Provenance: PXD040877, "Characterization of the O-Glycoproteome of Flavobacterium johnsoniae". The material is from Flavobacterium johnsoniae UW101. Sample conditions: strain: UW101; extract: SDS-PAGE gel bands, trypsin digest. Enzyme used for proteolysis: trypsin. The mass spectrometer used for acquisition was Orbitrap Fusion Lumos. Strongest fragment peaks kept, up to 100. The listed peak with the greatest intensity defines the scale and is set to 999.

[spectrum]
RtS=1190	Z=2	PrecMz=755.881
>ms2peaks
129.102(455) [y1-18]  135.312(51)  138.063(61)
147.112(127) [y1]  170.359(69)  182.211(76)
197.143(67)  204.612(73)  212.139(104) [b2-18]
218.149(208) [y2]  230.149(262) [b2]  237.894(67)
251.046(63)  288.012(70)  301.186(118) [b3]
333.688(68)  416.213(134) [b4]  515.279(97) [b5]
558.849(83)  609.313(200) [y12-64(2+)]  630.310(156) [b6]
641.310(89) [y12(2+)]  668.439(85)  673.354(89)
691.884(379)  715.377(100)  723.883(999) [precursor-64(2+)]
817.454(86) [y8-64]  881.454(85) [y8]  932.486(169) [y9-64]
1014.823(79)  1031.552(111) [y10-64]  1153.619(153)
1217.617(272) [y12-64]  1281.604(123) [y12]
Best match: TKADVDKM[+15.9949]GM[+15.9949]ALAK
Chance of being right: 0.99
Calculated mass: 1509.7531 Da | Matched intensity: 70% | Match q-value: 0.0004 | Protein: Elongation factor G (fusA, A5FMY3) | Protein positions: 435-448 | Organism: Flavobacterium johnsoniae | Residues the ladder does not order: T1-K2, K7-L12